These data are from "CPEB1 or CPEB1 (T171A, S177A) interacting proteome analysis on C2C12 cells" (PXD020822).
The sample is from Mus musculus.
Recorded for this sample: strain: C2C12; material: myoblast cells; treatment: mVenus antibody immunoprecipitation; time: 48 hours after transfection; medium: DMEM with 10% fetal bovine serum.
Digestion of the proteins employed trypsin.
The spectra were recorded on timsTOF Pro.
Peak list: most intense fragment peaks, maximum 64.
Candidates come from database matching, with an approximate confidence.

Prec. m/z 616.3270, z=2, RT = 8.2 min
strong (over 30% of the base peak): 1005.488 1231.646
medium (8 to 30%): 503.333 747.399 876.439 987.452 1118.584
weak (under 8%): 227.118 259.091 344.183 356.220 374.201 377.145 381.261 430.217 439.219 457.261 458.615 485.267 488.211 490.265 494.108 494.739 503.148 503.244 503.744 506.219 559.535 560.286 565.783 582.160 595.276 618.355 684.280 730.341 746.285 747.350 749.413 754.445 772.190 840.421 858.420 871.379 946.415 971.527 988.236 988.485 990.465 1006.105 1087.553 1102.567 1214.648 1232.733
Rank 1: LLEEEDSRLK (confidence 0.99)
Mods: none; Chemical formula: C52H90N14O20; Error: -5.0 ppm; Explained intensity: 39%; Cleavages seen: 6 of 9; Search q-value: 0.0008; Protein: Coiled-coil domain-containing protein 124 (Ccdc124, Q9D8X2); Position in protein: 73-82; Species: Mus musculus; Residues the ladder does not order: S7-K10
Fragment ions: 503.333 is y(4), 618.355 is y(5), 747.399 is y(6), 374.201 is y(6)^2, 876.439 is y(7), 1005.488 is y(8), 503.244 is y(8)^2, 1118.584 is y(9), 356.220 is b(3), 485.267 is b(4), 858.420 is y(7)-H2O, 430.217 is y(7)-NH3^2, 494.739 is y(8)-NH3^2, 488.211 is internal EDSR